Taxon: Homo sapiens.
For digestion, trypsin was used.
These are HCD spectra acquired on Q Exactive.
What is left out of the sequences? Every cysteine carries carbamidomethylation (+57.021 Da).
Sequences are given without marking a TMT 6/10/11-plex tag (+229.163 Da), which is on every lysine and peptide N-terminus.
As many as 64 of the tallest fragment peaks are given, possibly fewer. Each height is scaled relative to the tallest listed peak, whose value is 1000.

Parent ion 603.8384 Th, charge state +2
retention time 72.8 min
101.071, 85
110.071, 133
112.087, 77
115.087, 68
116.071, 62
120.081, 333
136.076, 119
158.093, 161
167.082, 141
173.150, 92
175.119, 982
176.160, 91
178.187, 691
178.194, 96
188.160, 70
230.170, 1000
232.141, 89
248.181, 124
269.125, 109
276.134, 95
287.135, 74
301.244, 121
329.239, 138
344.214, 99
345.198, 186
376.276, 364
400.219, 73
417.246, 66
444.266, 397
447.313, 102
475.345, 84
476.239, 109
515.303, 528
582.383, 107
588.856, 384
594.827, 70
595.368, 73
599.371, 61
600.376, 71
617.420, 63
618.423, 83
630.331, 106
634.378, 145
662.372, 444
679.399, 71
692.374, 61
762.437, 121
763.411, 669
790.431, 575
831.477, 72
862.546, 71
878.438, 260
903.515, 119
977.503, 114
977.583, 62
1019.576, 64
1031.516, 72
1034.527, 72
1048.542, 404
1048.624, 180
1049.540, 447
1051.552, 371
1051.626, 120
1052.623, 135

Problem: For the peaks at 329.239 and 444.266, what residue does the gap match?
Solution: Gap of 115.027 observed, consistent with residue mass 115.027 for aspartate (D).

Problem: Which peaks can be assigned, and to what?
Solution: [(230.17, "tag ion"), (175.12, "y1+"), (763.41, "y6+"), (790.43, "b5+"), (515.30, "b3+"), (662.37, "b4+"), (444.27, "b2+"), (120.08, "immonium F"), (878.44, "y7+"), (158.09, "y1-NH3+"), (634.38, "a4+"), (329.24, "b1+"), (301.24, "a1+"), (762.44, "a5+"), (903.52, "b6+"), (276.13, "internal FQ"), (101.07, "immonium Q"), (112.09, "immonium R-NH3"), (287.14, "y2-NH3+"), (400.22, "y3-NH3+"), (417.25, "y3+"), (692.37, "y5+")]

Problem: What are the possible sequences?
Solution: VDAFQLER
Estimated probability: 0.99

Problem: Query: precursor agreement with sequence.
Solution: The mass error is +1.3 ppm, as the calculated m/z is 603.8376.